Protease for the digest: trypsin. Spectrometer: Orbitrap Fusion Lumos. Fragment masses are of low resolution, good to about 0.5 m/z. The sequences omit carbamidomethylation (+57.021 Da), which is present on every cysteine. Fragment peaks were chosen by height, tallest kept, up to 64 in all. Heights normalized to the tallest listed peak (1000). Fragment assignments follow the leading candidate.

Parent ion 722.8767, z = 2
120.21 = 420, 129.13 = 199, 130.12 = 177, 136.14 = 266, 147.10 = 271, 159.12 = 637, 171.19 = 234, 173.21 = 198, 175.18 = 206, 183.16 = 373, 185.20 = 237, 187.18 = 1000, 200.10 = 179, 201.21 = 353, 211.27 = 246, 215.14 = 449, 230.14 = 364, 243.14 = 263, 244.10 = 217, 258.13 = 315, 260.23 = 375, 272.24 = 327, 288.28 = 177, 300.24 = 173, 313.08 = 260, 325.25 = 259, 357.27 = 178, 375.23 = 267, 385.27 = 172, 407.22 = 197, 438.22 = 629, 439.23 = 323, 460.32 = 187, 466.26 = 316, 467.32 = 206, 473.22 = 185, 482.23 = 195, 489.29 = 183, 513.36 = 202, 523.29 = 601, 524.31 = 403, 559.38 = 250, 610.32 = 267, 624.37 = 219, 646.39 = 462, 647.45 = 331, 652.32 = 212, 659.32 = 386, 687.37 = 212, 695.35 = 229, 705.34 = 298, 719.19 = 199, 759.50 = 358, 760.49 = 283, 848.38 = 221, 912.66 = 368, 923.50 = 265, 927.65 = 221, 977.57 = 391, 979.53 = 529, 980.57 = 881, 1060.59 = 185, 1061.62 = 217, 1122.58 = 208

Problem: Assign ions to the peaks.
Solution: 147.10 -> y1; 260.23 -> y2; 375.23 -> y3; 559.38 -> y5; 646.39 -> y6; 759.50 -> y7; 979.53 -> y9; 466.26 -> b4; 523.29 -> b5; 129.13 -> y1-H2O; 357.27 -> y3-H2O; 438.22 -> a4; 136.14 -> imm(Y); 159.12 -> imm(W)

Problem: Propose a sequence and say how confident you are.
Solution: [-17.0265]-QPAWGYISALDLK - 99%

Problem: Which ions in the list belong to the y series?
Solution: y1, y2, y3, y5, y6, y7 and y9.

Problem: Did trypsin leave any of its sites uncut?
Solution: It has none.

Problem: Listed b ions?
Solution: b4 and b5.